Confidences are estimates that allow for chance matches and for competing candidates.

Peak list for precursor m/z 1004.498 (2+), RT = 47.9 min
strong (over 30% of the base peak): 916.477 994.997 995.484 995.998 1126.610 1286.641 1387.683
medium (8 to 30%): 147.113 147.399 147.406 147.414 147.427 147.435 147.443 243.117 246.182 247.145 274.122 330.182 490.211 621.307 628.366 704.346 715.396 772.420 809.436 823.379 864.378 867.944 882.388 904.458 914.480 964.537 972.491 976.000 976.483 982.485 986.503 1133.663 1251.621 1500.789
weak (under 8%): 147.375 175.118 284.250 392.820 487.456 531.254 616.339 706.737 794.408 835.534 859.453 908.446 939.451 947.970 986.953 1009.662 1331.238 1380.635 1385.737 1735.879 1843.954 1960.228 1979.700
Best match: LC(+57.02)FSLTC(+57.02)PLGSGSPEGVVK (high, 99%)
Modified residues: carbamidomethylation on C2 and carbamidomethylation on C7
Molecular formula: C87H142N22O28S2
Theoretical neutral mass: 2006.9805 Da
Explained intensity: 56%
Precursor neutral mass: 2006.981 Da
Residues whose order the peaks leave open: L1-C2, P8-L9, P14-V17
Ions assigned: 147.113 (y1), 246.182 (y2), 274.122 (b2), 490.211 (b4-H2O), 621.307 (b5), 628.366 (y6), 704.346 (b6-H2O), 715.396 (y7), 772.420 (y8), 794.408 (y16²⁺), 859.453 (y9), 864.378 (b7-H2O), 867.944 (y17²⁺), 882.388 (b7), 916.477 (y10), 939.451 (y18-NH3²⁺), 995.484 (precursor-H2O²⁺), 995.998 (precursor-NH3²⁺), 1126.610 (y12), 1286.641 (y13), 1380.635 (b13), 1387.683 (y14), 1500.789 (y15)

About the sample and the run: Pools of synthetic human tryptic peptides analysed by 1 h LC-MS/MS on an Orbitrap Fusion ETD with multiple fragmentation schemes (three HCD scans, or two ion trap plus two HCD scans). Recorded for this sample: run type: standard. For these spectra the fragmentation method was HCD. Origin: chemical peptide synthesis.